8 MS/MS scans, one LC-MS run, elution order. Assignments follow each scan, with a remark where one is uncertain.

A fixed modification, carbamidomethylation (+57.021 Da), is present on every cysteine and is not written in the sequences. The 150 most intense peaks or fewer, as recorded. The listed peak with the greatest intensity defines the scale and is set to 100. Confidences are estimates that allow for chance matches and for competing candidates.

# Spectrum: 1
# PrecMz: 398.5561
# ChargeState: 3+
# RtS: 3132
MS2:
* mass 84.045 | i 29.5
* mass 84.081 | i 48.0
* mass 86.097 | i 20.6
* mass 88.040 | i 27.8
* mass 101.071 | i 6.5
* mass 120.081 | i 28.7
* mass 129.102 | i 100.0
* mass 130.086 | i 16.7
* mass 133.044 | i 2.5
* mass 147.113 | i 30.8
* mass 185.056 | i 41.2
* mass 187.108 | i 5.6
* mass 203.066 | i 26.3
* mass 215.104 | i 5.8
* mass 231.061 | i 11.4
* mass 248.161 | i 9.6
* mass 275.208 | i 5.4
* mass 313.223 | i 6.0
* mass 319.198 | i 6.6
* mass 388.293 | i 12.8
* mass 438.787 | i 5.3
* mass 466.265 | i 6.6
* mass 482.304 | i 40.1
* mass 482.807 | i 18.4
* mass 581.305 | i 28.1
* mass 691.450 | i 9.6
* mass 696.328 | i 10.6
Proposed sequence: DDSGKGFVLKK
Confidence: 99%
Close rivals: none close
Chemical formula: C53H88N14O17 | Precursor mass error: +1.1 ppm | Explained intensity: 72% | Cleavages seen: 6 of 10 | Residues whose order the peaks leave open: G4-K5, G6-V8
Fragment assignments: 84.08 Imm-K-NH3, 86.10 Imm-L/I, 88.04 a(1), 120.08 Imm-F, 129.10 y(1)-H2O, 130.09 y(1)-NH3, 147.11 y(1), 203.07 a(2), 231.06 b(2), 275.21 y(2), 388.29 y(3), 438.79 y(8)++, 482.30 y(9)++, 482.81 y(9)++ isotope, 691.45 y(6)

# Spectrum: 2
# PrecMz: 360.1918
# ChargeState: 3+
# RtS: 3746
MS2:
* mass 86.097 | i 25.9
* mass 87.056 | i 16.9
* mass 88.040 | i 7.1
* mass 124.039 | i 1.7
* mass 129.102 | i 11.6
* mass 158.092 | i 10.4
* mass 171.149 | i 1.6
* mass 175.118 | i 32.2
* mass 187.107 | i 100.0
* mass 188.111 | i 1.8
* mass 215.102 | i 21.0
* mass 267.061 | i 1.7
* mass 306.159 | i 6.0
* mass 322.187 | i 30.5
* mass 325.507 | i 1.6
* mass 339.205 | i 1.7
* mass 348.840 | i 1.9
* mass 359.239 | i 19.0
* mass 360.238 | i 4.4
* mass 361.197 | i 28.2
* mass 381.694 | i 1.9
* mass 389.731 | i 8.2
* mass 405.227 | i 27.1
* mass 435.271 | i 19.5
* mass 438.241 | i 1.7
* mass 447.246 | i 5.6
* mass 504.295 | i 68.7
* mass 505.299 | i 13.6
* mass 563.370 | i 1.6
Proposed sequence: NADTNKLFR
Confidence: 99%
Close rivals: none close
Chemical formula: C46H75N15O15 | Precursor mass error: -2.9 ppm | Explained intensity: 34% | Cleavages seen: 7 of 8 | Residues whose order the peaks leave open: N1-A2
Fragment assignments: 86.10 Imm-L/I, 87.06 a(1), 88.04 Imm-D, 158.09 a(2), 175.12 y(1), 322.19 y(2), 339.21 y(5)++, 389.73 y(6)++, 435.27 y(3), 438.24 y(7)-H2O++, 447.25 y(7)++, 563.37 y(4)

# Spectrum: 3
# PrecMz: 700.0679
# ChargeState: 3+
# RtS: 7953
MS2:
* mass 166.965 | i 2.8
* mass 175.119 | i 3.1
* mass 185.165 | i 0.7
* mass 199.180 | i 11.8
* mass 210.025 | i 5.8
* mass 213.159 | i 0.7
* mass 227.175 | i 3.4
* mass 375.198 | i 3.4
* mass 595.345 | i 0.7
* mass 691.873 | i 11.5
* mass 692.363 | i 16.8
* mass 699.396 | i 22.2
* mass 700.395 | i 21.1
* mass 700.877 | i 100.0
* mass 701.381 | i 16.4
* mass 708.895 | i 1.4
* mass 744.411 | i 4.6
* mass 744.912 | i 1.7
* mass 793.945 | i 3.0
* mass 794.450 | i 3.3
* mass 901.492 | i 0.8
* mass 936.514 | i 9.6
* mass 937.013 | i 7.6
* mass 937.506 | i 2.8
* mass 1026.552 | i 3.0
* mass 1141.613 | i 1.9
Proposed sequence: LIADVVAFKGPHINHLTPR
Confidence: 90%
Close rivals: none close
Chemical formula: C97H156N28O24 | Precursor mass error: -1.4 ppm | Explained intensity: 20% | Cleavages seen: 6 of 18 | Residues whose order the peaks leave open: A3-V5, F8-K9, G10-P18
Fragment assignments: 175.12 y(1), 199.18 a(2), 227.18 b(2), 708.90 y(12)++, 744.41 y(13)++, 744.91 y(13)++ isotope, 793.95 y(14)++, 794.45 y(14)++ isotope, 936.51 y(17)++, 937.01 y(17)++ isotope, 1141.61 y(10)

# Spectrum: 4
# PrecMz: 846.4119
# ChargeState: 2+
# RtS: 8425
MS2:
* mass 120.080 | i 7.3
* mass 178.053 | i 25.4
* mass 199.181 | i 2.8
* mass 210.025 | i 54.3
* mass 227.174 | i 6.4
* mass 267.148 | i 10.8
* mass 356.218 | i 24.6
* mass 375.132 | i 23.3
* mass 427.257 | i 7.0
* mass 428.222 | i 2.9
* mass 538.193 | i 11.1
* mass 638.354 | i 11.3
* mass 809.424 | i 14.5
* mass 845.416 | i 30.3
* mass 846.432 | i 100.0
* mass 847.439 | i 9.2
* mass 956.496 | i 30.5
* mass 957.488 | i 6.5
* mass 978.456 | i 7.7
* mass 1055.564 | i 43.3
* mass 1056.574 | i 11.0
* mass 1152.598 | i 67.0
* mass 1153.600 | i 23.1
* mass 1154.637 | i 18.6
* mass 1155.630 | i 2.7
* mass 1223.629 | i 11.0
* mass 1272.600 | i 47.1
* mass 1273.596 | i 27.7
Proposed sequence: MDQYVVFGNPIGHSK
Confidence: 99%
Close rivals: none close
Chemical formula: C76H114N20O22S | Precursor mass error: -2.6 ppm | Explained intensity: 27% | Cleavages seen: 7 of 14 | Residues whose order the peaks leave open: M1-Q3, G8-N9, P10-I11, G12-K15
Fragment assignments: 120.08 Imm-F, 375.13 b(3), 428.22 y(4), 538.19 b(4), 638.35 y(6), 809.42 y(8), 956.50 y(9), 1055.56 y(10), 1056.57 y(10) isotope, 1154.64 y(11)

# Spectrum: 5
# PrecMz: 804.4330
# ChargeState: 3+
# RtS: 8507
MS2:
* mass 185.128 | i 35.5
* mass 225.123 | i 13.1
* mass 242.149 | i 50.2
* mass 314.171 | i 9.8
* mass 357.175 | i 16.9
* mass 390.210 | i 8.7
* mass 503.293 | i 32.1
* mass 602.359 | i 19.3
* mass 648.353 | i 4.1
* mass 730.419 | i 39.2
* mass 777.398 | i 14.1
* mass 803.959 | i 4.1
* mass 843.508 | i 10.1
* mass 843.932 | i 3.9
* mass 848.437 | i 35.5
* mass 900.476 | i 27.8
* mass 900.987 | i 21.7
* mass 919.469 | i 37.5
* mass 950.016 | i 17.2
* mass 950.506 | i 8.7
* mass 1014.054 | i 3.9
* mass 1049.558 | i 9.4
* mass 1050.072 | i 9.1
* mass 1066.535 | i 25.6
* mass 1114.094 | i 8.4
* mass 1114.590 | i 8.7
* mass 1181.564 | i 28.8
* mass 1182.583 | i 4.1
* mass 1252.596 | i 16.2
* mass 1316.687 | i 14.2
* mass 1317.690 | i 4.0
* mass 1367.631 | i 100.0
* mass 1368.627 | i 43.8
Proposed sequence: LAEAQVLNQKSEEQLQVLQSR
Confidence: 99%
Close rivals: none close
Chemical formula: C102H175N31O36 | Precursor mass error: -1.8 ppm | Explained intensity: 38% | Cleavages seen: 12 of 20 | Residues whose order the peaks leave open: L1-A2, N8-K10, S11-Q14, Q19-R21
Fragment assignments: 185.13 b(2), 314.17 b(3), 390.21 y(3), 503.29 y(4), 602.36 y(5), 730.42 y(6), 843.51 y(7), 843.93 y(14)++, 900.48 y(15)++, 950.02 y(16)++, 950.51 b(9)-NH3, 1014.05 y(17)++, 1049.56 y(18)++, 1114.09 y(19)++, 1114.59 y(19)++ isotope, 1316.69 y(11), 1317.69 y(11) isotope
Probably mixed in: IQDADFAAETAELSK (2+, m/z 804.89): 242.15 b(2), 357.18 b(3), 648.35 y(6), 777.40 y(7), 848.44 y(8), 919.47 y(9), 1066.54 y(10), 1181.56 y(11), 1252.60 y(12), 1367.63 y(13)

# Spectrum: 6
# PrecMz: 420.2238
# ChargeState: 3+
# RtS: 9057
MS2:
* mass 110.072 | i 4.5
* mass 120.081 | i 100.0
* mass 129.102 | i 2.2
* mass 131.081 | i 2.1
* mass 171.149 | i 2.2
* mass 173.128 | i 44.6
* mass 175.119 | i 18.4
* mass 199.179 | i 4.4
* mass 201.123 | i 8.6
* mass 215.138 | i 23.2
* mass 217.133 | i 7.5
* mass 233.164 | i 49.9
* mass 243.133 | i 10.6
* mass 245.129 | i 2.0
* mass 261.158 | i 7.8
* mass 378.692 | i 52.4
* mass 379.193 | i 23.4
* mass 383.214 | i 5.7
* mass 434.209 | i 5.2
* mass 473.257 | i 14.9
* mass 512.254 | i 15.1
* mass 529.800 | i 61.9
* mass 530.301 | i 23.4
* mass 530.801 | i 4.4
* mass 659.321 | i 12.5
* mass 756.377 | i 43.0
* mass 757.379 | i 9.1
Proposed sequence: FILEPFEAHR
Confidence: 50%
Close rivals: FLLEPFEAHR (prob. 50%)
The I/L forms fit the peaks equally well.
Fragment assignments, assuming the first: 110.07 Imm-H, 120.08 Imm-F, 175.12 y(1), 215.14 internal-LE-CO, 217.13 internal-PF-CO, 233.16 a(2), 243.13 internal-LE, 245.13 internal-PF, 261.16 b(2), 378.69 y(6)++, 379.19 y(6)++ isotope, 383.21 y(3), 434.21 y(7)-H2O++, 512.25 y(4), 659.32 y(5), 756.38 y(6), 757.38 y(6) isotope

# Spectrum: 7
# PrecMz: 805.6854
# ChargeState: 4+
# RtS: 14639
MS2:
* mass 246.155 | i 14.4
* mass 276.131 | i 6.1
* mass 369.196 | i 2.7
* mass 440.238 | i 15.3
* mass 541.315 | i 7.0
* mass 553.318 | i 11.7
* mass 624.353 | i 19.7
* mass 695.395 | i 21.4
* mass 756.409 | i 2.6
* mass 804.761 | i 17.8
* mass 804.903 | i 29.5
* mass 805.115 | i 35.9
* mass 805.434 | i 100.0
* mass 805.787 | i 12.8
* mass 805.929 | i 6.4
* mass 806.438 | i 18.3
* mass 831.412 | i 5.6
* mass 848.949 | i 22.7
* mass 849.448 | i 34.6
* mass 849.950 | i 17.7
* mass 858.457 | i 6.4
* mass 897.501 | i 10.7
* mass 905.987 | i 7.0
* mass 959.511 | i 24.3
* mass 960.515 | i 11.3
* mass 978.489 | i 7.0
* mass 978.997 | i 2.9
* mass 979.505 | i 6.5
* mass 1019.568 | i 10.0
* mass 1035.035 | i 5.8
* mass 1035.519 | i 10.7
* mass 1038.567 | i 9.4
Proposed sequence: LSQSSLLHLLPEHDQEQLLTELAALAHGR
Confidence: 90%
Close rivals: none close
Chemical formula: C141H231N41O45 | Precursor mass error: +2.4 ppm | Explained intensity: 27% | Cleavages seen: 8 of 28 | Residues whose order the peaks leave open: L1-Q17, T20-L22, H27-R29
Fragment assignments: 369.20 y(3), 440.24 y(4), 553.32 y(5), 624.35 y(6), 695.40 y(7), 849.45 b(8)-NH3, 978.49 b(17)++, 979.00 b(17)++ isotope, 979.51 b(17)++ 2nd isotope, 1035.04 b(18)++, 1038.57 y(10)

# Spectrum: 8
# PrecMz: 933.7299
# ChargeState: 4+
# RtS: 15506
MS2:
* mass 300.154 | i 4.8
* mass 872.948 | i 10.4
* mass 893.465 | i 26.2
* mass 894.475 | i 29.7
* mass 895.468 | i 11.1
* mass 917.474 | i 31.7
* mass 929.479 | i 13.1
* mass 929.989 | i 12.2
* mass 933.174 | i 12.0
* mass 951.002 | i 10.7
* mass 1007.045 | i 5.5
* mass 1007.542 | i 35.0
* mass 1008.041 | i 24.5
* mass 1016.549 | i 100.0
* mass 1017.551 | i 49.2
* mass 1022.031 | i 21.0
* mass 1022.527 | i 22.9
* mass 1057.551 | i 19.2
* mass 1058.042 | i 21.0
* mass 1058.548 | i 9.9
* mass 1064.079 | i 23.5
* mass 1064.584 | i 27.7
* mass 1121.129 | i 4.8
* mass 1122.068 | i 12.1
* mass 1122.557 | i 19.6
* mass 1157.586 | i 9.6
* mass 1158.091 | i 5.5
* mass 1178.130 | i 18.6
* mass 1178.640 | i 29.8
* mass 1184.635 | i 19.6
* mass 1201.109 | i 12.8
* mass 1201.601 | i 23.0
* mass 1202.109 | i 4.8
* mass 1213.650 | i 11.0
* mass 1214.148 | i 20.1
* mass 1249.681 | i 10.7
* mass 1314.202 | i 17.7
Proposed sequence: LAAHPQIGEVPAFSAEANALLDSLATDFKLEHAER
Confidence: 90%
Close rivals: none close
Chemical formula: C166H259N45O53 | Precursor mass error: -1.3 ppm | Explained intensity: 54% | Cleavages seen: 10 of 34 | Residues whose order the peaks leave open: L1-E9, P11-A12, N18-A19, L21-R35
Fragment assignments: 300.15 internal-IGE, 872.95 y(15)++, 893.47 b(18)-H2O++, 917.47 b(9), 929.48 y(16)++, 929.99 y(16)++ isotope, 1016.55 b(10), 1017.55 b(10) isotope, 1022.03 y(18)++, 1022.53 y(18)++ isotope, 1057.55 y(19)++, 1122.07 y(20)++, 1157.59 y(21)++, 1158.09 y(21)++ isotope, 1184.64 b(12), 1201.11 y(22)++, 1201.60 y(22)++ isotope, 1202.11 y(22)++ 2nd isotope

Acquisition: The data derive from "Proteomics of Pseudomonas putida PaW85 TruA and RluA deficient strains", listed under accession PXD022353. Sample organism: Pseudomonas putida KT2440. Recorded for this sample: strain: PaW85 (KT2440 isogenic); material: whole cells; genotype: wild type; medium: M9 glucose + casamino acids; time: mid-log phase. Protein cleavage by trypsin. Acquired on LTQ Orbitrap XL.